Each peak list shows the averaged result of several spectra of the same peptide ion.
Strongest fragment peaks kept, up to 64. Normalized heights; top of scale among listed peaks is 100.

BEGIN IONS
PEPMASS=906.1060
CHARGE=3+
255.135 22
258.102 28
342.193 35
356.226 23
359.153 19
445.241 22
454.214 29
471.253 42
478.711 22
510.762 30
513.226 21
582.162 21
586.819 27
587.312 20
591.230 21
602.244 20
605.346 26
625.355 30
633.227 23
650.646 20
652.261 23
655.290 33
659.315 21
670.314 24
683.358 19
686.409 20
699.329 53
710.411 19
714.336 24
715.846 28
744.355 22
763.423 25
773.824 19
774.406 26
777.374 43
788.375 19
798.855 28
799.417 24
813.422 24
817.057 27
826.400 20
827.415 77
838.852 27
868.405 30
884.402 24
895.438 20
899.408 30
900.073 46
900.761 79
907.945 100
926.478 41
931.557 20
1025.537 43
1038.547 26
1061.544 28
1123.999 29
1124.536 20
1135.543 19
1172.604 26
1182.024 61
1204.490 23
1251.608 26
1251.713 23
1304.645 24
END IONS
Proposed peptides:
#1 GGLKDENIVVFMYDDIAHSPENPR (90%)
Modifications: none
Chemical formula: C119H182N32O39S
Calculated monoisotopic mass: 2715.2963 Da
Order taken from the database: G1-K4, E6-N7, M12-D14, A17-H18, S19-R24
Peak labels:
827.42	b8
699.33	y6
900.07	parent-18^3+
1025.54	b10
471.25	b5
926.48	b9
510.76	y9^2+
454.21	y8^2+
586.82	b11^2+
1172.60	b11
714.34	b7
799.42	a8
356.23	b4
255.14	y2-17
587.31	b11^2+ 13C
1135.54	y10

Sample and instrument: Origin (species): Zea mays. Fragmentation mode: CID.